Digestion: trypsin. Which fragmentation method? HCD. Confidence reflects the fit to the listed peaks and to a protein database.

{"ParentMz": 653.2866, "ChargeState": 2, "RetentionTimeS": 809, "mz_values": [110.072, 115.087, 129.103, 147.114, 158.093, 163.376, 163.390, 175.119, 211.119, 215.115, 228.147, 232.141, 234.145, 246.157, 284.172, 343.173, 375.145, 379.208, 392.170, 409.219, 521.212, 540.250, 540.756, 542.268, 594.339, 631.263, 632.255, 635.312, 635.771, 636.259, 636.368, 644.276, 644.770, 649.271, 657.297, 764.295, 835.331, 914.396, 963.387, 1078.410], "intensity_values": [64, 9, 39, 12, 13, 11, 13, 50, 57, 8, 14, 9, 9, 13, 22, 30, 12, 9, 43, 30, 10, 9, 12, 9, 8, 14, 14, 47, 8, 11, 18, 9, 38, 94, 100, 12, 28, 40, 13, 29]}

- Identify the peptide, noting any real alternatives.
  ARDQADQEC[+57.0215]GR
Certainty: near certain, 99%

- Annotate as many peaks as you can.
  y1-NH3 158.093; y1 175.119; b2-NH3 211.119; y2-NH3 215.115; b2 228.147; y2 232.141; b3 343.173; y3-NH3 375.145; y3 392.170; y4 521.212; b5 542.268; y5-H2O 631.263; y5-NH3 632.255; precursor-H2O++ 644.276; precursor-NH3++ 644.770; y5 649.271; b6 657.297; y6 764.295; y7 835.331; b8 914.396; y8 963.387; y9 1078.410

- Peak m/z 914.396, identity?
  m/z: 914.396 | Ion: b8 | Description: the first 8 residues (ARDQADQE), charge 1+

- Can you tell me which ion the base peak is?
  m/z 657.297 is due to b6, that is, the first 6 residues (ARDQAD), charge 1+.

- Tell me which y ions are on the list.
  y1, y2, y3, y4, y5, y6, y7, y8 and y9.